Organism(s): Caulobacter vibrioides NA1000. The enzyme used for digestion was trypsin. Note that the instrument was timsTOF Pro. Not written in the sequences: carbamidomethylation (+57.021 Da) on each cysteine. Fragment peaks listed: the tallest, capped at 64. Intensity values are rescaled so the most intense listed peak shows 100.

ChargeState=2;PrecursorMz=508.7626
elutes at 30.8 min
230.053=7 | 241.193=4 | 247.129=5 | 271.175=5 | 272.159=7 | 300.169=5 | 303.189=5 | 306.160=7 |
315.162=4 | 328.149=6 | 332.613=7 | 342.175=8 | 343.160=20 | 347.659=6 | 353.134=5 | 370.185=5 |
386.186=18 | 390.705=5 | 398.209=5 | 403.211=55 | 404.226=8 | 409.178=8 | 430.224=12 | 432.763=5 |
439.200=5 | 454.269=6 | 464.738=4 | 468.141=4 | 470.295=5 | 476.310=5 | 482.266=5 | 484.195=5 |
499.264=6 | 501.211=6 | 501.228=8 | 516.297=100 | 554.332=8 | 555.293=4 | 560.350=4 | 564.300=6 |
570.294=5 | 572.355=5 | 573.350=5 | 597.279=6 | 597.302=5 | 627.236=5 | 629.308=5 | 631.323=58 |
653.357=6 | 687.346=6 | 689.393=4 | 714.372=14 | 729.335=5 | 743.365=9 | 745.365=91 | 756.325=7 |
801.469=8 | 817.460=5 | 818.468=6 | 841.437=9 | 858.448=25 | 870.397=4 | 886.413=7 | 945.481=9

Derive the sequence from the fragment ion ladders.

Precursor m/z 508.7626 at 2+ works out to 1015.511 Da neutral mass.

y ions: C-terminus first, starting mass water plus a proton (19.018):
y2 306.160: +287.142 = a gap that may be M + R, or T + W (this step gives no order)
y3 403.211: +97.051 = P
y4 516.297: +113.086 = L/I
y5 631.323: +115.026 = D
y6 745.365: +114.042 = N
y7 858.448: +113.083 = L/I
y8 945.481: +87.033 = S
Between the last y ion and the whole peptide (MH+): 71.04 = A

b ladder from the N-terminus, baseline proton = 1.007:
b ion 272.159: +271.152 = a stretch that the mass alone does not identify
b ion 501.228: +229.069 = a gap that may be D + N (this step gives no order)

Partial sequence: ASLNDLP<287.142>. Leu and Ile weigh the same, so both are written L.

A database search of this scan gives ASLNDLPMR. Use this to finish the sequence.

MR accounts for the 287.142 gap (calc. 287.142).
Calculated mass 1015.512 Da; observed 1015.511 Da.

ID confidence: 99%
Fragment matches:
- y4, 516.297
- y6, 745.365
- y5, 631.323
- y3, 403.211
- y7, 858.448
- internal-LND, 343.160
- y3-NH3, 386.186
- y8, 945.481
- b5, 501.228
- b3, 272.159
- y2, 306.160